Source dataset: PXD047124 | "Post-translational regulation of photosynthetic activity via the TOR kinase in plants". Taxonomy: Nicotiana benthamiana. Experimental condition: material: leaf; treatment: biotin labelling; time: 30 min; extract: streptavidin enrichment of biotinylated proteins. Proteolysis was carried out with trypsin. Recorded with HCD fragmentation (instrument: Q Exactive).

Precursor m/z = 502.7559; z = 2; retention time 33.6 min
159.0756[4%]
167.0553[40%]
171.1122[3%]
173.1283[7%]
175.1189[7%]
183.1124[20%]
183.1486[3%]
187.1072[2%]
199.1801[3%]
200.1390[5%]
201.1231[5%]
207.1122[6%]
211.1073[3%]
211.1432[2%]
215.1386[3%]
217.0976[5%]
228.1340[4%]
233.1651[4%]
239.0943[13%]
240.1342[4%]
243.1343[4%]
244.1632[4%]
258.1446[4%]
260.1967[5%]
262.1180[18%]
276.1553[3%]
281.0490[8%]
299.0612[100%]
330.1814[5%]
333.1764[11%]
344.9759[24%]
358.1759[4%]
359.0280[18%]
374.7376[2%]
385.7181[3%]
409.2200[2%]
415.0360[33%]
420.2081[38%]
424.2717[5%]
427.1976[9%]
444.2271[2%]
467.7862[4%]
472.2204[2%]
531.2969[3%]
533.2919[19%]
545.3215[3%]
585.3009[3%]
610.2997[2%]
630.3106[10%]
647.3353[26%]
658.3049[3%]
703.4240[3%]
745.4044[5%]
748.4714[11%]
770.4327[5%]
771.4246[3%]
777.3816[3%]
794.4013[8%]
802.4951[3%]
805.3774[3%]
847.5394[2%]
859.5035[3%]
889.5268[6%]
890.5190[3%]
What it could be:
1) [Gln->pyro-Glu]-QVFNISGEK - confident
PTMs: cyclisation to pyroglutamate on the N-terminus | Precursor error: -0.2 ppm | Intensity explained: 28% | Cleavages seen: 6 of 8 | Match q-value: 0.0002
Labelled peaks: 276.1553 y2, 333.1764 y3, 420.2081 y4, 533.2919 y5, 647.3353 y6, 794.4013 y7, 211.1073 b2, 358.1759 b3, 472.2204 b4, 585.3009 b5, 258.1446 y2-H2O, 630.3106 y6-NH3, 777.3816 y7-NH3, 183.1124 a2, 330.1814 a3, 444.2271 a4